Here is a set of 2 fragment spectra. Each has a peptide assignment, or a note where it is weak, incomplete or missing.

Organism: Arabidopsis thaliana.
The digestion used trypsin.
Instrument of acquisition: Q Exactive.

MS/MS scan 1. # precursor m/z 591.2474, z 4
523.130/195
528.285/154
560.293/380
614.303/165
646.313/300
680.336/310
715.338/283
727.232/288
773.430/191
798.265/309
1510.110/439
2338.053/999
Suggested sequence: DNGPDFGAASDGDGDRNM(+15.99)VLGNK with an aluminium ion in place of three protons (+23.958 Da); the site is not settled [0.40]
Matched peaks:
y10++: 560.293
b8: 798.265
y12++: 646.313
b7: 727.232
b5: 523.130
y10-CH4SO++: 528.285

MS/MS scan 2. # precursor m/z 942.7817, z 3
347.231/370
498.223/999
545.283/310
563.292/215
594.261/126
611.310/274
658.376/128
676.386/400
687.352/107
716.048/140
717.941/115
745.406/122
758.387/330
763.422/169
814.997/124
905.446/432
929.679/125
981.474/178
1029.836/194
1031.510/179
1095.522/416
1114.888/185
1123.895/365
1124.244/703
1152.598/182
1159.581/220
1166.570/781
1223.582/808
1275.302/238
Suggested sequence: HTGPGILSM(+15.99)ANAGPNTNGSQFFIC(+47.98)TVK [0.40]
Matched peaks:
y4: 498.223
b13: 1223.582
b12: 1166.570
y7: 905.446
b11: 1095.522
b7: 676.386
y3: 347.231
y6: 758.387
b6-H2O: 545.283
y5: 611.310
b6: 563.292
b10: 981.474
b8: 763.422
b7-H2O: 658.376
b8-H2O: 745.406